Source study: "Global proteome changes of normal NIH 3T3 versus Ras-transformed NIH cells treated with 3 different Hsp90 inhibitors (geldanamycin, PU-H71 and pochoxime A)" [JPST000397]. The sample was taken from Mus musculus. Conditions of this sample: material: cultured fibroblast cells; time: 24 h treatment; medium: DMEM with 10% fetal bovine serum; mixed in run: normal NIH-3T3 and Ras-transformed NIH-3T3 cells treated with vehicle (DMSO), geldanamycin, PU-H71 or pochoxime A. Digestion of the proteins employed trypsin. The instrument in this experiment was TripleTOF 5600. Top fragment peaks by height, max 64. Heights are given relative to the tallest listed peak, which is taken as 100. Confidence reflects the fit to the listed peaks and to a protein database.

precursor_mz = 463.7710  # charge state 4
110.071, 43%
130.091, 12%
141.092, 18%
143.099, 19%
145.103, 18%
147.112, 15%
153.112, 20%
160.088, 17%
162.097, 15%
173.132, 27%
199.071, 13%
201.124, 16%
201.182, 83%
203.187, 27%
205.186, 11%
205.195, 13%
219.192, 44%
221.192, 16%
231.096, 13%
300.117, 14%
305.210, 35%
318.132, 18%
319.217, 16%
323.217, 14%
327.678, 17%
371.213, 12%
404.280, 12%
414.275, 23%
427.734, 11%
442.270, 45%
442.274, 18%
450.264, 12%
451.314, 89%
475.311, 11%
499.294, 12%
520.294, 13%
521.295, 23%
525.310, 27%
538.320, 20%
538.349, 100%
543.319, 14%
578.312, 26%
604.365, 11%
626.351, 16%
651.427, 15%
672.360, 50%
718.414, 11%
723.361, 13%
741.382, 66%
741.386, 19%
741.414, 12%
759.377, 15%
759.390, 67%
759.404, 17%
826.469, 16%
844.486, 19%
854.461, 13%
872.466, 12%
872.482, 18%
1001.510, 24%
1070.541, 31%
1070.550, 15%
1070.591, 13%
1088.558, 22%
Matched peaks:
y1 451.314
y2 538.349
y3 651.427
b1 442.270
b2 543.319
b3 672.360
b4 759.390
b5 872.482
b6 1001.510
b7 1088.558
b2-H2O 525.310
b3-H2O 2+ 327.678
b4-H2O 741.382
b5-H2O 854.461
b5-H2O 2+ 427.734
b7-H2O 1070.541
a1 414.275
a5 844.486
int SL 201.124
int TE 231.096
Imm-H 110.071
whole tag 305.210
Sequence: (itraq8)-HTESLESLLSK(itraq8)
Reliability: 99%
PTMs: an iTRAQ 8-plex tag on the N-terminus and an iTRAQ 8-plex tag on K11
Error: -0.8 ppm
Matched intensity: 50%
Bond coverage: 10 of 10
Protein's organism: Mus musculus